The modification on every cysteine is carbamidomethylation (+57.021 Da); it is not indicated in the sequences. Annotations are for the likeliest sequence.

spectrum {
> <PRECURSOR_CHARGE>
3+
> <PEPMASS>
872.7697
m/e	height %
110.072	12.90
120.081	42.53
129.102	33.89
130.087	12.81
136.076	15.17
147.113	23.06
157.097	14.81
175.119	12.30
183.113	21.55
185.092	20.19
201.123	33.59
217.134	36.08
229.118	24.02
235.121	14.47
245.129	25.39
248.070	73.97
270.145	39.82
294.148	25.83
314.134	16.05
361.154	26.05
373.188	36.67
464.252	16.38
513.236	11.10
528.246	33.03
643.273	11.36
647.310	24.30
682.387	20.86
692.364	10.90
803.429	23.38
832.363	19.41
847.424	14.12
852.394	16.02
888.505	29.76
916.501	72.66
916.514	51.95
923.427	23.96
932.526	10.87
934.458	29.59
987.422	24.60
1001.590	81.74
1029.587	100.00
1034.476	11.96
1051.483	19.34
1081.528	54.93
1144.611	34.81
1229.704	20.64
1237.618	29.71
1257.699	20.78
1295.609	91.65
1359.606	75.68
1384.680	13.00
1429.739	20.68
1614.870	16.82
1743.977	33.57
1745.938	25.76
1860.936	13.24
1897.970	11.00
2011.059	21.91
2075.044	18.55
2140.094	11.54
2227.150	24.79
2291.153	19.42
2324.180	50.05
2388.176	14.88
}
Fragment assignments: 110.072: immonium H, 120.081: immonium F, 129.102: y1-18, 130.087: y1-17, 147.113: y1, 201.123: a2, 229.118: b2, 294.148: y2, 314.134: internal-PSE, 373.188: internal-PFQ, 464.252: y4-64, 528.246: y4, 643.273: y5, 682.387: internal-PSEIVR, 692.364: y6-64, 852.394: y7-64, 923.427: y15-17(2+), 987.422: y8, 1051.483: y9-64, 1144.611: b10, 1229.704: a11, 1257.699: b11, 1295.609: y11-64, 1359.606: y11, 1860.936: b16, 1897.970: y16-64, 2011.059: y17-64, 2075.044: y17, 2140.094: y18-64, 2291.153: y19, 2324.180: y20-64, 2388.176: y20
Sequences that fit:
* LDPSEIVRPHIPFQACLDSFM[+15.9949]K | 0.99
Molecular formula: C117H182N30O34S2 | Calculated mass: 2615.2876 Da | Mass error: -0.1 ppm | Precursor neutral mass: 2615.287 Da | Stretches of unproven order: L1-D2, S4-E5, I6-H10, P12-Q14, A15-C16, S19-F20

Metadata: Organisms in this study: Spodoptera frugiperda and Trichoplusia ni. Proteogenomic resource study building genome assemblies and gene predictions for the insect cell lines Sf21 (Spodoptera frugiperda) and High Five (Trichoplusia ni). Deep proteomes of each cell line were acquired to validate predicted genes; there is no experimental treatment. The sample: strain: Sf21; material: cells; extract: tryptic peptides, high pH reversed-phase prefractionated; method: MaxQuant Andromeda peak list, HCD FTMS. Proteolysis: trypsin. Where isotope peaks gave a fragment's charge, it was converted to its singly charged m/z.